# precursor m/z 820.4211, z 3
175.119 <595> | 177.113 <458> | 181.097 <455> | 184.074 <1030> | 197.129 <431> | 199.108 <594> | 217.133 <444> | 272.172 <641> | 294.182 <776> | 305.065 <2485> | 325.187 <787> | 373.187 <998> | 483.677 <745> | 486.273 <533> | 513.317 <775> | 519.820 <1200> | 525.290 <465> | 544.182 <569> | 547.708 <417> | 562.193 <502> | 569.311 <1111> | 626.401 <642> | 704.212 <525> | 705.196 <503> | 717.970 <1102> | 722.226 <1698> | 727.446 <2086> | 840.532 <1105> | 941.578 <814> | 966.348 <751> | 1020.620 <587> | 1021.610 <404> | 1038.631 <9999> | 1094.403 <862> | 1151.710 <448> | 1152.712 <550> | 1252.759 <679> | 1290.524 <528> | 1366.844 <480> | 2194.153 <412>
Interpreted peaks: 175.12 y1 +R | 272.17 y2 +P | 513.32 y4 +QL | 626.40 y5 +I | 727.45 y6 +T | 840.53 y7 +L | 941.58 y8 +T | 1038.63 y9 +P | 519.82 y9++ | 1151.71 y10 +L | 1252.76 y11 +T | 562.19 b5 | 722.23 b6 +C[Carbamidomethyl] | 966.35 b8 +PF | 1094.40 b9 +Q | 1020.62 y9-H2O | 1021.61 y9-NH3 | 544.18 b5-H2O | 704.21 b6-H2O | 705.20 b6-NH3 | 1290.52 b11-H2O | 181.10 internal-PT-H2O | 199.11 internal-PT | 373.19 internal-PFQ | 486.27 internal-PFQL | 1152.71 y10 isotope
Candidates:
* C[Carbamidomethyl]EGSQC[Carbamidomethyl]PFQLTLPTLTIQLPR	confident
Error: +2.7 ppm
Matched intensity: 72%
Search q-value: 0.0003
Protein's organism: Mus musculus
Precursor neutral mass: 2458.241 Da

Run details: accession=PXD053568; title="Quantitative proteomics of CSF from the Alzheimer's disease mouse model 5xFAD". The sample was taken from Mus musculus. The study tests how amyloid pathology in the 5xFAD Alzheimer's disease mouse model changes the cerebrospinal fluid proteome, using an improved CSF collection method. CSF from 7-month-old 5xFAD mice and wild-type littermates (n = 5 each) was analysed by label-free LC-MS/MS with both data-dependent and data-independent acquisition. Sample conditions: material: cerebrospinal fluid. Proteolytic enzyme: trypsin. Fragmentation by HCD; spectra measured on Q Exactive HF.